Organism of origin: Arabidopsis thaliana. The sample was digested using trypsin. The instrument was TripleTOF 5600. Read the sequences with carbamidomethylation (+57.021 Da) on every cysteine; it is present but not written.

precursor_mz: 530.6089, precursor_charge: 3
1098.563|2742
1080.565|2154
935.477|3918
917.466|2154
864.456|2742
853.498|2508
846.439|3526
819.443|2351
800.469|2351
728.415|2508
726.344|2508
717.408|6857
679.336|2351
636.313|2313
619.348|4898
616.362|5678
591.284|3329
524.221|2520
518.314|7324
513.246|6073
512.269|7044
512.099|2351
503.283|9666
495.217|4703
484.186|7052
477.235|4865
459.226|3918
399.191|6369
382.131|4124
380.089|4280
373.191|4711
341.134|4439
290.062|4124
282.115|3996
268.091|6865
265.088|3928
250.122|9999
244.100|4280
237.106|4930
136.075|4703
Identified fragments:
m/z 503.283: y4
m/z 616.362: y5
m/z 717.408: y6
m/z 864.456: y7
m/z 935.477: y8
m/z 1098.563: y9
m/z 726.344: b6
m/z 846.439: y7-18
m/z 917.466: y8-18
m/z 373.191: b3-18
m/z 250.122: a2
m/z 136.075: imm(Y)
Peptide call: NYITYAM(ox)TLLQDK (99%)
Formula: C71H112N16O23S | Error: +15.2 ppm | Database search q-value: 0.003 | Measured neutral mass: 1588.805 Da | Order not fixed by the main ion series: N1-T4, L10-K13